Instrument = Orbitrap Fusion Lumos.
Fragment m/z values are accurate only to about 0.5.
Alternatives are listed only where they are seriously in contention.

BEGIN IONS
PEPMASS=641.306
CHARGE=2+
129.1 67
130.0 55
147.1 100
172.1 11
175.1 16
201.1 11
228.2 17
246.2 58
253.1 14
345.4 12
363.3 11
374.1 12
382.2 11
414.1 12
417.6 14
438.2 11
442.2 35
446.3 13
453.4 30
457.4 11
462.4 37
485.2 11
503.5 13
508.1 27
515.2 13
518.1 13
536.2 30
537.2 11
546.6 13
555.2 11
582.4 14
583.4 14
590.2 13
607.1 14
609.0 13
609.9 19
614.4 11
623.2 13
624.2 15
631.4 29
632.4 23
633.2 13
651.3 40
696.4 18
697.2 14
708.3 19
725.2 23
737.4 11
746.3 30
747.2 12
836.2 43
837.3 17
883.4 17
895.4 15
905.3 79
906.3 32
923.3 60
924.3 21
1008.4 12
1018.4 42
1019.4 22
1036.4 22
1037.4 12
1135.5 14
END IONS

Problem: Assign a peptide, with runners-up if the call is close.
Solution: [Gln->pyro-Glu]-QGTEHDGQSLVK
P(correct): 0.99

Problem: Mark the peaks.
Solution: {"y1": 147.1, "b9-H2O": 905.3, "y1-H2O": 129.1, "b9": 923.3, "y2": 246.2, "b8": 836.2, "b10-H2O": 1018.4, "b6": 651.3, "b9++": 462.4, "y8++": 442.2, "b9-H2O isotope": 906.3, "b5": 536.2, "y7": 746.3, "y6": 631.4, "a5": 508.1, "b10": 1036.4, "b9 isotope": 924.3, "b7": 708.3, "b8 isotope": 837.3, "y2-H2O": 228.2, "y8": 883.4, "b3-NH3": 253.1, "b11": 1135.5, "b5-H2O": 518.1, "y4": 446.3, "y7 isotope": 747.2, "b10 isotope": 1037.4, "b4-NH3": 382.2, "y6-NH3": 614.4, "b5 isotope": 537.2}